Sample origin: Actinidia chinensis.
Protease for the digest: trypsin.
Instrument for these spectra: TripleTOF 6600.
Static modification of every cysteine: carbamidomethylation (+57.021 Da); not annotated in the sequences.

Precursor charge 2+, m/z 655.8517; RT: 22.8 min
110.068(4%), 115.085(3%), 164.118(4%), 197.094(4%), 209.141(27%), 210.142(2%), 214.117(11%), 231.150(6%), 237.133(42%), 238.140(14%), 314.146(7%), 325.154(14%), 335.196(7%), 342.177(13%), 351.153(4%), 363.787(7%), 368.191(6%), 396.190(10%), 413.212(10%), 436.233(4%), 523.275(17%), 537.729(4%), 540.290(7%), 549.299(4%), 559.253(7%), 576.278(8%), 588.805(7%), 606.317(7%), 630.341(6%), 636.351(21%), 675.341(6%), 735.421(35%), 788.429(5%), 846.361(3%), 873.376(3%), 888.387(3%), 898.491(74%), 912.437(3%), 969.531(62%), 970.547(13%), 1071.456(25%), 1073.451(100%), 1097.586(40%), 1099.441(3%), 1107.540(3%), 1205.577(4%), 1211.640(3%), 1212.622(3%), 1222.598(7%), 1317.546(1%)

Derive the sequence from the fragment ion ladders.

From precursor m/z 655.8517 and charge 2+, the neutral mass comes to 1309.689 Da.

y-ion ladder, read starting at the C-terminus, from H2O plus a proton (19.018):
y 335.196: +316.178 = a gap of unknown composition
y 436.233: +101.037 = T
y 523.275: +87.042 = S
y 636.351: +113.076 = L/I
y 735.421: +99.070 = V
y 898.491: +163.070 = Y
y 969.531: +71.040 = A
y 1097.586: +128.055 = Q
y 1211.640: +114.054 = N
MH+ minus the last y ion: 99.06 = V

b-ion ladder, read starting at the N-terminus, from a single proton (1.007):
b2 214.117: +213.110 = a gap consistent with G + R, or N + V
b3 342.177: +128.060 = Q
b4 413.212: +71.035 = A
b5 576.278: +163.066 = Y
b6 675.341: +99.063 = V
b7 788.429: +113.088 = L/I

That gives VNQAYVLST<316.178>; these steps do not settle the rest. L stands for leucine or isoleucine, which have the same mass.

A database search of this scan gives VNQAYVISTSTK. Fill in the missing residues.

The gap of 316.178 is STK, calculated 316.175.
Whole peptide: calculated 1309.688 Da, measured 1309.689.

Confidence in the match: 99%
Annotation: 197.094 = b2-NH3; 214.117 = b2; 314.146 = int NQA; 325.154 = b3-NH3; 335.196 = y3; 342.177 = b3; 396.190 = b4-NH3; 413.212 = b4; 436.233 = y4; 523.275 = y5; 540.290 = y10-H2O^2; 549.299 = y10^2; 559.253 = b5-NH3; 576.278 = b5; 606.317 = y11^2; 636.351 = y6; 675.341 = b6; 735.421 = y7; 788.429 = b7; 898.491 = y8; 969.531 = y9; 1097.586 = y10; 1211.640 = y11